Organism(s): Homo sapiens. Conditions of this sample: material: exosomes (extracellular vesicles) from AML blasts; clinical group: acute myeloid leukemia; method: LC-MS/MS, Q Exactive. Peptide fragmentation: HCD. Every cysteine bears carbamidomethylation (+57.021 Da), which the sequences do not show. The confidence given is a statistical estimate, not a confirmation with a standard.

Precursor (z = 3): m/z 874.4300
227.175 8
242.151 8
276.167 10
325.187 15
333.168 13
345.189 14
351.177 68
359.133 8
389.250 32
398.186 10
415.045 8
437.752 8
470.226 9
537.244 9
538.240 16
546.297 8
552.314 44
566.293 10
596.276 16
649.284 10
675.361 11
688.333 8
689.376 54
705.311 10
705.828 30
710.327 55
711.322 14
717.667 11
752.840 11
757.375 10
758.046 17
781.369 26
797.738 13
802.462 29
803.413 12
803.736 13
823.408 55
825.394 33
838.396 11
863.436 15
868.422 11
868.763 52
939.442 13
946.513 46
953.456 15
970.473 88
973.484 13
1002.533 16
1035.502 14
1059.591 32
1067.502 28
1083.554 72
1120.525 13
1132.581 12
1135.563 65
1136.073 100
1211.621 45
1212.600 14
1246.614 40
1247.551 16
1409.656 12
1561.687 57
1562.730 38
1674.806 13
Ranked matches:
- VNHPQVSALLGEEDEEALHYLTR isolated at M+1, very likely, 90%
Chemical formula: C114H178N32O39; Calculated monoisotopic mass: 2619.2929 Da; Matched intensity: 50%; Protein match: Protein SET (SET, Q01105); Location: 100-122; Neutral mass: 2620.268 Da (M+1 peak); Order not shown by the fragments: V1-H3, P4-V6, S7-L9, E16-A17, T22-R23
Peak annotations: y2 +TR at 276.167, y3 +L at 389.250, y4 +Y at 552.314, y5 +H at 689.376, y5^2+ at 345.189, y6 +L at 802.462, y8 +EA at 1002.533, y9^2+ +E at 566.293, y10 +D at 1246.614, y11^2+ +E at 688.333, y12^2+ +E at 752.840, y13 +G at 1561.687, y13^2+ at 781.369, y14 +L at 1674.806, y17^2+ +SAL at 973.484, y20^2+ +PQV at 1135.563, b3 +VNH at 351.177, b6 +PQV at 675.361, b9 +SAL at 946.513, b10 +L at 1059.591, b3-18 at 333.168, prec-17^3+ at 868.422, internal PQV at 325.187, prec-17^3+ 13C at 868.763, y20^2+ 13C at 1136.073